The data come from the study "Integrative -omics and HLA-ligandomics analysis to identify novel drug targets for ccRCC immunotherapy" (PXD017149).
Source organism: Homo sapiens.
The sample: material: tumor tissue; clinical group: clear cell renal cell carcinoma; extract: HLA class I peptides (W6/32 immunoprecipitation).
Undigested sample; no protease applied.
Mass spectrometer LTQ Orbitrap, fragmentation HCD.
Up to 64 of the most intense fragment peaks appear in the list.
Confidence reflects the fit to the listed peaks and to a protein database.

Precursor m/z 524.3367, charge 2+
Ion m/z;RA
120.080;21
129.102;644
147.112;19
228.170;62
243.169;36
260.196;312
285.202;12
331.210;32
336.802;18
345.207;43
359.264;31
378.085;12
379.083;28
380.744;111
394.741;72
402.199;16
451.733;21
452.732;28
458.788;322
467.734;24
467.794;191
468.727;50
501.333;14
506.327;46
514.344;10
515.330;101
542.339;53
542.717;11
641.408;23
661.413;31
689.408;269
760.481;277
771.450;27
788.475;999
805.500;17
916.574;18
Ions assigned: 260.20 = y2, 359.26 = y3, 506.33 = y4, 285.20 = b2, 542.34 = b5, 689.41 = b6, 345.21 = b6++, 788.48 = b7, 394.74 = b7++, 916.57 = b8, 458.79 = b8++, 243.17 = y2-NH3, 771.45 = b7-NH3, 514.34 = a5, 661.41 = a6, 760.48 = a7, 515.33 = p-H2O++, 228.17 = internal VK, 120.08 = Imm-F
ID: KRASVFVKL
Probability: 99%
Molecular formula: C49H86N14O11
Error: -1.1 ppm
Precursor neutral mass: 1046.659 Da
Residues whose order the peaks leave open: K1-R2, A3-V5